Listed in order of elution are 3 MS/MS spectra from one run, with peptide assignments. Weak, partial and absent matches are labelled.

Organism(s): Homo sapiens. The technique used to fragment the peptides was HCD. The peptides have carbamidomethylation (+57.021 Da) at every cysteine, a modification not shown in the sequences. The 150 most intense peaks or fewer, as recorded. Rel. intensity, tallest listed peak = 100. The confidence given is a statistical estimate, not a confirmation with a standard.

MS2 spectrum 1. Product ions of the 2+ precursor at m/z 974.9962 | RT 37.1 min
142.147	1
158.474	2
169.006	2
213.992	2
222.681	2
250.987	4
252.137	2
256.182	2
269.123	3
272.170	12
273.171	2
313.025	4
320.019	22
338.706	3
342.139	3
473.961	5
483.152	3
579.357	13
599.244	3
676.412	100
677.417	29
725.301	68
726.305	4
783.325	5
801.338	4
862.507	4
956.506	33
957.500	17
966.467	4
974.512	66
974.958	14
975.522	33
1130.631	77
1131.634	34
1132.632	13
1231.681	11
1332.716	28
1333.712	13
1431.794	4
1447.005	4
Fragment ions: y2 +PR (272.170); y5 +PPL (579.357); y6 +P (676.412); y8 +SV (862.507); y11 +PGN (1130.631); y12 +T (1231.681); y13 +T (1332.716); y14 +V (1431.794); b7-NH3 (599.244); b9-NH3 (801.338); internal PGN (269.123); y2 isotope (273.171); y6 isotope (677.417); y11 isotope (1131.634); y11 2nd isotope (1132.632); y13 isotope (1333.712)
What it could be: {"GSNGNSVTTPGNSVPPPLPR picked at isotope +1": 0.45, "GSN[Deamidated]GNSVTTPGNSVPPPLPR": 0.35, "GSNGN[Deamidated]SVTTPGNSVPPPLPR": 0.05}

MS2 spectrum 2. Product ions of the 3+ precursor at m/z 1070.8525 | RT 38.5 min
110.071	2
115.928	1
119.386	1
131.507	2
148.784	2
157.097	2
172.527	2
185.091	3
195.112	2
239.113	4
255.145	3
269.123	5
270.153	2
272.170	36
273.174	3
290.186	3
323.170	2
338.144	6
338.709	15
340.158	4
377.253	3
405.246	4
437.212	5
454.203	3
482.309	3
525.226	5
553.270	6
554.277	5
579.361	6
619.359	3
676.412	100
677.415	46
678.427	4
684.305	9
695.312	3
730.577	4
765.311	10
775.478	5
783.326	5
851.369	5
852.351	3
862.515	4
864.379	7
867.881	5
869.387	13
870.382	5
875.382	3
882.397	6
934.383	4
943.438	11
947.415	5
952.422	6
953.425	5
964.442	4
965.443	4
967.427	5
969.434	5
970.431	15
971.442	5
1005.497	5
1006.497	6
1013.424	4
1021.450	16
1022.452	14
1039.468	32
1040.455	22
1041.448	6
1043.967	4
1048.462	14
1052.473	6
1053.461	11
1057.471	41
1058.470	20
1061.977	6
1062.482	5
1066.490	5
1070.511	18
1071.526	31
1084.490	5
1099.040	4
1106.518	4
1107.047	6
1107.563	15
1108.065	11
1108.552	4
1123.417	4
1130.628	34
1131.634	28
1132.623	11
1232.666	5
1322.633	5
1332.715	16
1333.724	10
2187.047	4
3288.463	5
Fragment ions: y2 +PR (272.170); y4 +PL (482.309); y5 +P (579.361); y5(2+) (290.186); y6 +P (676.412); y6(2+) (338.709); y7 +V (775.478); y8 +S (862.515); y11 +PGN (1130.628); y13 +TT (1332.715); y23(2+) (1107.047); y2-NH3 (255.145); b14-H2O(2+) (695.312); internal PGN (269.123); internal PPAG (323.170); internal PPPL (405.246); immonium H (110.071); y2 isotope (273.174); y6 isotope (677.415); y11 isotope (1131.634); y13 isotope (1333.724)
What it could be: {"[Acetyl]-HTNVMNATSPPAGSNGNSVTTPGNSVPPPLPR": 0.90}
Precursor mass error: -5.2 ppm | Cleavages seen: 9 of 31 | Stretches of unproven order: H1-S9, P10-V19, P22-N24, P29-L30, P31-R32

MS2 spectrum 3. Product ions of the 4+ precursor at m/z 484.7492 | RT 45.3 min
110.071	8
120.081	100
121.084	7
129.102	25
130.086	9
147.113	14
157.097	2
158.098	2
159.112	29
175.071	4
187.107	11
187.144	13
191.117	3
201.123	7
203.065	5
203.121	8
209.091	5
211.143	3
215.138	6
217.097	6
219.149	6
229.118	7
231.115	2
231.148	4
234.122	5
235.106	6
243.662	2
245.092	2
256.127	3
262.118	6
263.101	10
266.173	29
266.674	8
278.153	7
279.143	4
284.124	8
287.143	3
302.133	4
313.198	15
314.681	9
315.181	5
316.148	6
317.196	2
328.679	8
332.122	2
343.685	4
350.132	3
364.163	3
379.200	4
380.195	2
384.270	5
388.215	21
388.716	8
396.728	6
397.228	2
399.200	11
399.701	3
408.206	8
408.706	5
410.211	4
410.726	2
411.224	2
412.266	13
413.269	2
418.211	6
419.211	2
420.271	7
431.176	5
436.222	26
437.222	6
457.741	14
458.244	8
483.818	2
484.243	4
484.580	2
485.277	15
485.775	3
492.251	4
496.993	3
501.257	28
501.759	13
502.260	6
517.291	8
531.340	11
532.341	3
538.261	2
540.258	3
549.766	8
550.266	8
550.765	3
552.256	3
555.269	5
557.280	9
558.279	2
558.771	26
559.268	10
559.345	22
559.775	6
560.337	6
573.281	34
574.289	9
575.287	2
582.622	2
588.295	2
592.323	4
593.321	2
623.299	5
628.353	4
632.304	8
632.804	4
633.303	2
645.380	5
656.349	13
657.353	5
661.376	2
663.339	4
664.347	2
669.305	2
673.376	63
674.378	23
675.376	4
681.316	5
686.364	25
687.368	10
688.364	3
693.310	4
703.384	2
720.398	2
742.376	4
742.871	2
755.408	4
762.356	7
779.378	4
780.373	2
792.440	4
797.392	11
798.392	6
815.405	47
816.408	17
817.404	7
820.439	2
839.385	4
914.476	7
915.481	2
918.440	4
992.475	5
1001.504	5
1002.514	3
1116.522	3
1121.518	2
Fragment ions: y1 +K (147.113); y2 +M (278.153); y3 +T (379.200); y4 +G (436.222); y5 +H (573.281); y5(2+) (287.143); y6 +L (686.364); y6(2+) (343.685); y7 +E (815.405); y7(2+) (408.206); y8 +V (914.476); y8(2+) (457.741); y9 +S (1001.504); y9(2+) (501.257); y10(2+) +D (558.771); y11(2+) +F (632.304); b1 +[Carbamyl]-L (157.097); b2 +R (313.198); b3 +V (412.266); b5 +FN (673.376); b6 +F (820.439); b6(2+) (410.726); y1-NH3 (130.086); y4-H2O (418.211); y5-H2O (555.269); y7-H2O (797.392); y7-H2O(2+) (399.200); y9-H2O(2+) (492.251); y10-H2O(2+) (549.766); y11-H2O(2+) (623.299); b5-NH3 (656.349); b5-NH3(2+) (328.679); b7-NH3 (918.440); a1 (129.102); a3 (384.270); a5 (645.380); internal SV-CO (159.112); internal DS-CO (175.071); internal SV (187.107); internal VE-CO (201.123); internal DS (203.065); internal VE (229.118); internal FN-CO (234.122); internal FD-CO (235.106); internal FN (262.118); internal FD (263.101); internal DSV-H2O (284.124); internal DSV (302.133); internal SVE (316.148); internal FDS-H2O (332.122); internal FDS (350.132); internal ELH (380.195); internal DSVE (431.176); internal RVFN (517.291); immonium H (110.071); immonium F (120.081); immonium F isotope (121.084); y7-H2O(2+) isotope (399.701); y7(2+) isotope (408.706); b6(2+) isotope (411.224); b3 isotope (413.269); y4-H2O isotope (419.211); y4 isotope (437.222); y8(2+) isotope (458.244); y9(2+) isotope (501.759); y9(2+) 2nd isotope (502.260); y10-H2O(2+) isotope (550.266); y10-H2O(2+) 2nd isotope (550.765); y10(2+) isotope (559.268); y5 isotope (574.289); y5 2nd isotope (575.287); y11(2+) isotope (632.804); y11(2+) 2nd isotope (633.303); b5-NH3 isotope (657.353); b5 isotope (674.378); b5 2nd isotope (675.376); y6 isotope (687.368); y7-H2O isotope (798.392); y7 isotope (816.408); y7 2nd isotope (817.404); y8 isotope (915.481); y9 isotope (1002.514)
What it could be: {"[Carbamyl]-LRVFNFDSVELHGTMK": 0.99}
Precursor mass error: +0.2 ppm | Cleavages seen: 14 of 15 | Stretches of unproven order: F4-N5